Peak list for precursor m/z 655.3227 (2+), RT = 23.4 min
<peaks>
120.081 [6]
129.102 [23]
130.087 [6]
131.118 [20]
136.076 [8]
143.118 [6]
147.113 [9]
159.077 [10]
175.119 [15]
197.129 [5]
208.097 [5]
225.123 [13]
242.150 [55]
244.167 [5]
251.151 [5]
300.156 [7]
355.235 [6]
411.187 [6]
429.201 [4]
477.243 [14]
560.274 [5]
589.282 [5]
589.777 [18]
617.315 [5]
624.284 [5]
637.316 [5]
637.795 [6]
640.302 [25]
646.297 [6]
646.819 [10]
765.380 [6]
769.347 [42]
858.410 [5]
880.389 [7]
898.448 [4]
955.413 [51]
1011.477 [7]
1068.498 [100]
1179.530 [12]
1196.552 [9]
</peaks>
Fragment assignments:
175.119: y_1
477.243: y_4
640.302: y_5
769.347: y_6
955.413: y_7
1068.498: y_8
1196.552: y_9
242.150: b_2
355.235: b_3
1179.530: y_9-NH3
589.777: y_9-H2O 2+
225.123: b_2-NH3
646.819: p-NH3 2+
300.156: internal LE(cam)
411.187: internal LE(cam)E-H2O
429.201: internal LE(cam)E
136.076: Y immonium
What it could be:
  IQLE(cam)EYSNTR (confidence 75%)
  something else (confidence 25%)
Precursor neutral mass: 1308.631 Da

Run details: Sample organism: Homo sapiens. Recorded for this sample: strain: HEK293A; material: cell lysate immunoprecipitate; extract: S-protein agarose pull-down, SDS-PAGE gel slices, trypsin digest. The protease here was trypsin. Spectra were recorded on LTQ Orbitrap Elite using HCD fragmentation.